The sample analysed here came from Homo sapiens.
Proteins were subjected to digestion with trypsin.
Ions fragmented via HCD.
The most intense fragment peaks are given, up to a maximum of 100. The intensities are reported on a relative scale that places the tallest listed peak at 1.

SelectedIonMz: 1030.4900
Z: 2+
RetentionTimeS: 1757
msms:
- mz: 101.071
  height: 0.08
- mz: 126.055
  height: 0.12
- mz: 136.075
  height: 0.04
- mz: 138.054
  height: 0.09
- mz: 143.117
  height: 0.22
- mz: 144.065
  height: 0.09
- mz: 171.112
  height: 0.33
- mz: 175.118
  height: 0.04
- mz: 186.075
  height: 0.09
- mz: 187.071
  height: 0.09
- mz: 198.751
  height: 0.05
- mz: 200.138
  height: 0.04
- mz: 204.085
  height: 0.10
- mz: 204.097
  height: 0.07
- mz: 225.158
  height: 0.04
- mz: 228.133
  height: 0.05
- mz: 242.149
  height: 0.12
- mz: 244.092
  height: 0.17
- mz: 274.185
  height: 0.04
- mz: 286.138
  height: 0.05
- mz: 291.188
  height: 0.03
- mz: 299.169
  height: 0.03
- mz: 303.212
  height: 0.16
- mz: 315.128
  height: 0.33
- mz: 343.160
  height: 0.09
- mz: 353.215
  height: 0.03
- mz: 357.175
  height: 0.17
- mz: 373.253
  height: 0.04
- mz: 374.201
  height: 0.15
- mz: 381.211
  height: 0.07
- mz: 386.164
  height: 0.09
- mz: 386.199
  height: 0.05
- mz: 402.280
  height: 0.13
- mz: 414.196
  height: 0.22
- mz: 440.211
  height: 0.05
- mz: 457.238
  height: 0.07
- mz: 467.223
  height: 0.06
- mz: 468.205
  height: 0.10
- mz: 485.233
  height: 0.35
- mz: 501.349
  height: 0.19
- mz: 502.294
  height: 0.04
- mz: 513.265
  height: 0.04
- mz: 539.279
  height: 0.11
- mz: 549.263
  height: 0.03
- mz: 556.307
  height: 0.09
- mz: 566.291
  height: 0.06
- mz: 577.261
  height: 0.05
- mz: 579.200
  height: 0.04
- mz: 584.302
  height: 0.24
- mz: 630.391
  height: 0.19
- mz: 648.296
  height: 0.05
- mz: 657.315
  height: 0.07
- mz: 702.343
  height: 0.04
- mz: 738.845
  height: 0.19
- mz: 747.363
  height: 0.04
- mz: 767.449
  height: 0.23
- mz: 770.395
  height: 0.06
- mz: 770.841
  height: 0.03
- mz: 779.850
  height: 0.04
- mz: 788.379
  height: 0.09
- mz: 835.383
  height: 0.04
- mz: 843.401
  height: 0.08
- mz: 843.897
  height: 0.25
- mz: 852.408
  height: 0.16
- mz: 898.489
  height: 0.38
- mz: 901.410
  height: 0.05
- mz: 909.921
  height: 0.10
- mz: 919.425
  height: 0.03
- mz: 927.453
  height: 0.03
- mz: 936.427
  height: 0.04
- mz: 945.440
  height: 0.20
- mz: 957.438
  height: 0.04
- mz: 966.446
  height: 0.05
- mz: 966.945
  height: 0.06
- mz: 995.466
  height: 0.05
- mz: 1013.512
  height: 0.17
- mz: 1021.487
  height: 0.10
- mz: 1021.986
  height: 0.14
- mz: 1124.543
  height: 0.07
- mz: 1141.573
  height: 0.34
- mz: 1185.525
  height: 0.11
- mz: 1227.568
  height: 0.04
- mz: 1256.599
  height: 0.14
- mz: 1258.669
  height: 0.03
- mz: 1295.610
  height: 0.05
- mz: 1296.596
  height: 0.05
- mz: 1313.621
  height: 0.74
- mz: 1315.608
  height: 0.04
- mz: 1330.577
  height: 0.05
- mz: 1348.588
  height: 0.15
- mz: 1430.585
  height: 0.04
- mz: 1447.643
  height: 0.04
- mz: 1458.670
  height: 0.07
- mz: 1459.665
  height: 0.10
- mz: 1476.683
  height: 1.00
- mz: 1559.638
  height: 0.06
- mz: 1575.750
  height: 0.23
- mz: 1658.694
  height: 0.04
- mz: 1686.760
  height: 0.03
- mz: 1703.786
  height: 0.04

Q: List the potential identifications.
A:
1. AVADQVYGDQDMHEVVRK (99%)

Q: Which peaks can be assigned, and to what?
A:
Imm-Q	101.071
Imm-Y	136.075
a2	143.117
b2	171.112
internal AD	187.071
internal QV-CO	200.138
internal QV	228.133
b3	242.149
internal DQ	244.092
internal VAD	286.138
y2	303.212
internal ADQ	315.128
internal DQV	343.160
b4	357.175
y3	402.280
internal VADQ	414.196
a5	457.238
b5-H2O	467.223
b5-NH3	468.205
b5	485.233
y4	501.349
a6	556.307
b6-H2O	566.291
b6	584.302
y5	630.391
y11^2+	657.315
y12^2+	738.845
b7	747.363
y6	767.449
y13^2+	788.379
y14-H2O^2+	843.401
y14-NH3^2+	843.897
y14^2+	852.408
y7	898.489
y15^2+	909.921
y16-H2O^2+	936.427
y16^2+	945.440
b17^2+	957.438
y8	1013.512
precursor-H2O^2+	1021.487
precursor-NH3^2+	1021.986
y9-NH3	1124.543
y9	1141.573
y10	1256.599
y11-H2O	1295.610
y11-NH3	1296.596
y11	1313.621
b13	1430.585
y12-H2O	1458.670
y12-NH3	1459.665
y12	1476.683
b14	1559.638
y13	1575.750
b15	1658.694